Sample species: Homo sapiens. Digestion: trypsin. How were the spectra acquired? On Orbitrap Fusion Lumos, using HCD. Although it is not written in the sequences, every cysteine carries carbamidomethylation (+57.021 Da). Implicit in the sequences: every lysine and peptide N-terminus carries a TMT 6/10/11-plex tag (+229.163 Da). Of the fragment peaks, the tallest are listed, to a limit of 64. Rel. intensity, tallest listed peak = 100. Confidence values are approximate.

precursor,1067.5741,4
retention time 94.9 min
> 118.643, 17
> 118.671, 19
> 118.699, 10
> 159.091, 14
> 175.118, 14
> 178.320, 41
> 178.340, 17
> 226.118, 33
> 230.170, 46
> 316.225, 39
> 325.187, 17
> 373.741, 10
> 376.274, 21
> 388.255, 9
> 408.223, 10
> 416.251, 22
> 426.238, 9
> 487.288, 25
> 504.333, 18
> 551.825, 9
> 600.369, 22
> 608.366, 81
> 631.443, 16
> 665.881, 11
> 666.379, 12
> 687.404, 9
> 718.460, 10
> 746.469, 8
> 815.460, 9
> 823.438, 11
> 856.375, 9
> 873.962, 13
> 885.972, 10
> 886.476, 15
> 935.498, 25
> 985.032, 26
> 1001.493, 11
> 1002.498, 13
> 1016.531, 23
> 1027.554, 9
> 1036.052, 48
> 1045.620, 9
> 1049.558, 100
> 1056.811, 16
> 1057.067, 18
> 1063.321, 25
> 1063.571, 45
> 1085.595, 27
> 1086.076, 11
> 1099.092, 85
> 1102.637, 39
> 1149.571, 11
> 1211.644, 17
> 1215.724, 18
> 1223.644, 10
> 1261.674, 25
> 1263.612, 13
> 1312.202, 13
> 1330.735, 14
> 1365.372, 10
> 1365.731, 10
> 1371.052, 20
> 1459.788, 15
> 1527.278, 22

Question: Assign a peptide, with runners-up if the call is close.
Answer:
1. WALSQSNPSALRETVVEVPQVTWEDIGGLEDVKR (prob. 99%)

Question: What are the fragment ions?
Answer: 175.118 is y1, 631.443 is y3, 316.225 is y3++, 746.469 is y4, 373.741 is y4++, 1045.620 is y7, 1102.637 is y8, 551.825 is y8++, 1215.724 is y9, 608.366 is y9++, 1330.735 is y10, 665.881 is y10++, 1459.788 is y11, 823.438 is y12++, 873.962 is y13++, 1036.052 is y16++, 1085.595 is y17++, 416.251 is b1, 487.288 is b2, 600.369 is b3, 687.404 is b4, 815.460 is b5, 1016.531 is b7, 885.972 is b14++, 935.498 is b15++, 985.032 is b16++, 1049.558 is b17++, 1099.092 is b18++, 1211.644 is b20++, 1027.554 is y16-NH3++, 388.255 is a1, 1063.321 is prec-NH3++++, 226.118 is internal-PQ, 325.187 is internal-VPQ, 159.091 is Imm-W, 230.170 is cleaved tag, 666.379 is y10++ isotope, 886.476 is b14++ isotope, 1063.571 is prec-NH3++++ isotope

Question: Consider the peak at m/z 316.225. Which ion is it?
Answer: The ion y3++ gives the peak at m/z 316.225; it corresponds to the last 3 residues (VKR), charge 2+.

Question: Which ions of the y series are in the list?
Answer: y1, y3, y4, y7, y8, y9, y10, y11, y12, y13, y16 and y17.

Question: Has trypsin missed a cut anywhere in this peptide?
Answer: Missed cleavages: 2; C-terminal to R12 and K33.